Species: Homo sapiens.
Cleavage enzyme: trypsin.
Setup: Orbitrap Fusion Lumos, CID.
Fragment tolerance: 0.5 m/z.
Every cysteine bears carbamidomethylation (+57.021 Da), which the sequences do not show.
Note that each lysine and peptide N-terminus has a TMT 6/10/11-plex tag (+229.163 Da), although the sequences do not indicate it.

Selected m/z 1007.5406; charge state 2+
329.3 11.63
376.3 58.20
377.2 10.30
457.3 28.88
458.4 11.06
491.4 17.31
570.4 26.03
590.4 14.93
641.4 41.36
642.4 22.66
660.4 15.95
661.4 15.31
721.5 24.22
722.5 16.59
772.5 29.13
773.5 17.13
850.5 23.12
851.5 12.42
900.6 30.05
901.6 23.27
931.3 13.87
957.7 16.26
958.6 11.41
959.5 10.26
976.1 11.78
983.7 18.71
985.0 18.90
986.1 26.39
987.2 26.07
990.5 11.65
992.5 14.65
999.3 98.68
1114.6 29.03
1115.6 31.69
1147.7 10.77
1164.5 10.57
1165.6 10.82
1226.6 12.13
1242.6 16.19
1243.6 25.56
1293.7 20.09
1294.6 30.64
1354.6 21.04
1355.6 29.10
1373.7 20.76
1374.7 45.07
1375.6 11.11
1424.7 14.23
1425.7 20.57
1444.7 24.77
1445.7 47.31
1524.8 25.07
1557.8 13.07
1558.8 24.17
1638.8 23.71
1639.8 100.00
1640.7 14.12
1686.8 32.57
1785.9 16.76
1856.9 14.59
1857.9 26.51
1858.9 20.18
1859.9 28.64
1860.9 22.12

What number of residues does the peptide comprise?
13 residues in total.

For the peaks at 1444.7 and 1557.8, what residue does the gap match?
Spacing 113.1 -> leucine or isoleucine (L/I), residue mass 113.1.

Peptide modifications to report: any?
No, none.

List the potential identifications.
VQLAMQTYEMVDK 99%

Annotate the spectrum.
y1 +K (376.3), y2 +D (491.4), y3 +V (590.4), y4 +M (721.5), y5 +E (850.5), y7 +TY (1114.6), y8 +Q (1242.6), y9 +M (1373.7), y10 +A (1444.7), y11 +L (1557.8), b1 +V (329.3), b2 +Q (457.3), b3 +L (570.4), b4 +A (641.4), b5 +M (772.5), b6 +Q (900.6), b8 +TY (1164.5), b9 +E (1293.7), b10 +M (1424.7), b12 +VD (1638.8), b8-NH3 (1147.7), y1 iso1 (377.2), b2 iso1 (458.4), b4 iso1 (642.4), b5 iso1 (773.5), y5 iso1 (851.5)

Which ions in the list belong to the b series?
b1, b2, b3, b4, b5, b6, b8, b9, b10 and b12.

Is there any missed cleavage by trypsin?
Missed cleavages: none.